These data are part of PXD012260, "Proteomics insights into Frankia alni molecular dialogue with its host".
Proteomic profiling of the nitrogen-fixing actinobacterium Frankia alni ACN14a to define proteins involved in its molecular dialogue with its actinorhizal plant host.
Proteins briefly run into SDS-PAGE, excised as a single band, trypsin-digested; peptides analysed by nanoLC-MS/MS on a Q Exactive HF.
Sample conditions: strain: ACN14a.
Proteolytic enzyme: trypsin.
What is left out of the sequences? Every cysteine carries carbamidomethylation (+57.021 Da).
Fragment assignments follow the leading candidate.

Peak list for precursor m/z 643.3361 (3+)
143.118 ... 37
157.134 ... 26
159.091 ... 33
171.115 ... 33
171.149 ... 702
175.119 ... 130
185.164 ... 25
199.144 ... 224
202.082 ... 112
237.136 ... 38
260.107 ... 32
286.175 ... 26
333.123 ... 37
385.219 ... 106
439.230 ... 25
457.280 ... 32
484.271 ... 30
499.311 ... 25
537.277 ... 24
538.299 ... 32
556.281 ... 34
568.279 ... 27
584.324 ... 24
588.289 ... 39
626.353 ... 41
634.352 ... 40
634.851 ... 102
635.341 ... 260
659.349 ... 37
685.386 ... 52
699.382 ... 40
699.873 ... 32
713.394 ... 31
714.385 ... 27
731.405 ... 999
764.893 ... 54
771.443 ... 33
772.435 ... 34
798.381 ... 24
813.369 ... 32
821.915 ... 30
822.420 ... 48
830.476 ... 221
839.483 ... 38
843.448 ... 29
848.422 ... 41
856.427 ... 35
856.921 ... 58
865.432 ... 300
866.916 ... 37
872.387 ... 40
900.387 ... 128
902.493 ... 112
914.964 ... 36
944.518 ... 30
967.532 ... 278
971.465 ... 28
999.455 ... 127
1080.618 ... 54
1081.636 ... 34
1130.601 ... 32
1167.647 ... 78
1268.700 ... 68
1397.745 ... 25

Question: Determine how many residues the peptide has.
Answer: Number of residues: 18.

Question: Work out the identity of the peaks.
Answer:
  175.119 y1
  634.352 y6
  731.405 y7
  830.476 y8
  967.532 y9
  484.271 y9++
  1080.618 y10
  1167.647 y11
  584.324 y11++
  1268.700 y12
  634.851 y12++
  1397.745 y13
  764.893 y14++
  821.915 y15++
  865.432 y16++
  914.964 y17++
  199.144 b2
  286.175 b3
  713.394 y7-H2O
  714.385 y7-NH3
  856.427 y16-H2O++
  856.921 y16-NH3++
  171.149 a2
  202.082 int SN
  237.136 int HV
  333.123 int SNM
  439.230 int TSLH
  822.420 y15++ isotope

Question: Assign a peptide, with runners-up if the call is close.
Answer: VVSNMETSLHVPTATSVR
How sure: 99%

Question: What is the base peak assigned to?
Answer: m/z 731.405 is assigned as y7, that is, the last 7 residues (PTATSVR), charge 1+.

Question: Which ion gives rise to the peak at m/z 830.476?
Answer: Peak m/z 830.476 -> y8: the last 8 residues (VPTATSVR), charge 1+.